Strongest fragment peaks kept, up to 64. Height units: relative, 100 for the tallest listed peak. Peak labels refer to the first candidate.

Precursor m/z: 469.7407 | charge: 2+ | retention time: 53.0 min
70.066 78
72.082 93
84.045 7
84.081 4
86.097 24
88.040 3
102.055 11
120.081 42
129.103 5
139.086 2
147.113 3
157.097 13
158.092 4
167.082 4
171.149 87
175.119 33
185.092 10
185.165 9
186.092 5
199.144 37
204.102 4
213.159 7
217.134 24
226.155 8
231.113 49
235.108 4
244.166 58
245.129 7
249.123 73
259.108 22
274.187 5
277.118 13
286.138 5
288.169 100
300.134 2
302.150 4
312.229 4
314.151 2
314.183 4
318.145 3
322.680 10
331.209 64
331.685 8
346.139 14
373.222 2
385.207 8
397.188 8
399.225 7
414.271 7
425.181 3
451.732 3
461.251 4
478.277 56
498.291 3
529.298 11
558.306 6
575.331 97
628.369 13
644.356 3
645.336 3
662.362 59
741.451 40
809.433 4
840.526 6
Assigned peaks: 175.119 y1 +R | 274.187 y2 +V | 331.209 y3 +G | 478.277 y4 +F | 575.331 y5 +P | 288.169 y5^2+ | 662.362 y6 +S | 331.685 y6^2+ | 809.433 y7 +F | 277.118 b2 +EF | 158.092 y1-17 | 314.183 y3-17 | 461.251 y4-17 | 558.306 y5-17 | 644.356 y6-18 | 645.336 y6-17 | 322.680 y6-18^2+ | 259.108 b2-18 | 346.139 b3-18 | 102.055 a1 | 249.123 a2 | 129.103 int(GV-28) | 157.097 int(GV) | 167.082 int(SP-18) | 185.092 int(SP) | 217.134 int(PF-28) | 235.108 int(FS) | 245.129 int(PF) | 302.150 int(PFG) | 70.066 imm P | 72.082 imm V | 84.045 imm E-18 | 120.081 imm F
Rank 1: EFSPFGVR 99%
Theoretical neutral mass: 937.4658 Da | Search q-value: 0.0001 | Observed mass: 937.467 Da

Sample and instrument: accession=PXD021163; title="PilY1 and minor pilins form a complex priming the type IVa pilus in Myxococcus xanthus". The sample derives from Myxococcus xanthus DK 1622. Sample details: strain: DK1622 derivative. Enzymatic digestion was performed using trypsin. Run on Q Exactive.